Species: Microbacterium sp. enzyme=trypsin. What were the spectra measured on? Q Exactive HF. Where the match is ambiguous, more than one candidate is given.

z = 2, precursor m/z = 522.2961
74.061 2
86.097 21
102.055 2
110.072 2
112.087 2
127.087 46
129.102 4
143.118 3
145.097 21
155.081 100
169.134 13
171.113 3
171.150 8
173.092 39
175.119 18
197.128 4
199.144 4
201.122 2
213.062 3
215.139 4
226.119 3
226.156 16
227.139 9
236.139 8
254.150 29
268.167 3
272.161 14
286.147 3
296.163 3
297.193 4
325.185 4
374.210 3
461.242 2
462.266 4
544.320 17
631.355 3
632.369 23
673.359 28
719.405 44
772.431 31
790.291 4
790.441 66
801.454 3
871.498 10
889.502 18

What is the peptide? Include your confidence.
GPVASGLTSVR (prob. 99%)

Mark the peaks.
74.061 immonium T, 86.097 immonium L/I, 112.087 immonium R-NH3, 127.087 a2, 143.118 int VA-CO, 155.081 b2, 169.134 int PV-CO, 171.113 int VA, 175.119 y1, 197.128 int PV, 215.139 int LT, 226.156 a3, 236.139 b3-H2O, 254.150 b3, 268.167 int PVA, 272.161 int GLT, 297.193 a4, 325.185 b4, 462.266 y4, 632.369 y6, 719.405 y7, 772.431 y8-H2O, 790.441 y8, 871.498 y9-H2O, 889.502 y9

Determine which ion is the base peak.
At m/z 155.081: b2, corresponding to the first 2 residues (GP), charge 1+.